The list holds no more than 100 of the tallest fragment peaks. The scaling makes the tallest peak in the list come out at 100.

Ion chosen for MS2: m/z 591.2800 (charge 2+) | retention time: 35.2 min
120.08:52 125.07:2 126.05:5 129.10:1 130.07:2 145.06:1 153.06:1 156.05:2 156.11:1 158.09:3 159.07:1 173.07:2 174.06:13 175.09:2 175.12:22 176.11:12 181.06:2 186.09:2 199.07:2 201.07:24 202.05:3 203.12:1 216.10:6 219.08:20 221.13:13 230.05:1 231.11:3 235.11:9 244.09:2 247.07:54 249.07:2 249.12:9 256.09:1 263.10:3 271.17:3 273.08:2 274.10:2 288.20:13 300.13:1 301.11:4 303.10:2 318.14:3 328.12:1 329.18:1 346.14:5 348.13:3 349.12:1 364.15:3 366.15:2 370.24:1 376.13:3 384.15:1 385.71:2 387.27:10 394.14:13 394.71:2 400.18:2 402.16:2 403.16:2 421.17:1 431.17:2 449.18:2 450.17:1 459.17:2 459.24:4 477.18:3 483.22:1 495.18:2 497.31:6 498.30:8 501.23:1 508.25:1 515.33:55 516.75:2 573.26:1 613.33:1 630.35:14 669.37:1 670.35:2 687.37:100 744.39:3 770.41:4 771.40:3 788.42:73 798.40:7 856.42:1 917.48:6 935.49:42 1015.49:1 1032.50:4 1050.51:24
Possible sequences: {"MN(deam)FTGDQVLR": "very strong"}
Mods: deamidation on N2 | Formula: C50H80N14O17S | Calculated monoisotopic mass: 1180.5547 Da | Precursor mass error: -7.8 ppm | Backbone bonds with an ion: 9 of 9 | Taxon: Homo sapiens
Ion assignments: 120.08 imm. F, 158.09 y1-NH3, 159.07 int. TG, 175.12 y1, 216.10 int. DQ-CO, 219.08 a2, 221.13 int. FT-CO, 230.05 b2-NH3, 231.11 int. FT-H2O, 235.11 int. N(deam)F-CO, 244.09 int. DQ, 247.07 b2, 249.12 int. FT, 256.09 int. TGD-H2O, 263.10 int. N(deam)F, 271.17 y2-NH3, 274.10 int. TGD, 288.20 y2, 301.11 int. GDQ, 346.14 int. N(deam)FT-H2O, 364.15 int. N(deam)FT, 366.15 a3, 370.24 y3-NH3, 376.13 b3-H2O, 385.71 y7-H2O^2+, 387.27 y3, 394.14 b3, 394.71 y7^2+, 400.18 int. GDQV, 402.16 int. TGDQ, 421.17 int. N(deam)FTG, 459.24 y8-H2O^2+, 477.18 b4-H2O, 495.18 b4, 497.31 y4-H2O, 498.30 y4-NH3, 515.33 y4, 516.75 y9-H2O^2+, 613.33 y5-NH3, 630.35 y5, 669.37 y6-H2O, 670.35 y6-NH3, 687.37 y6, 770.41 y7-H2O, 771.40 y7-NH3, 788.42 y7, 917.48 y8-H2O, 935.49 y8, 1032.50 y9-H2O, 1050.51 y9

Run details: Sampled organism(s): Homo sapiens. Peptide fragmentation: HCD.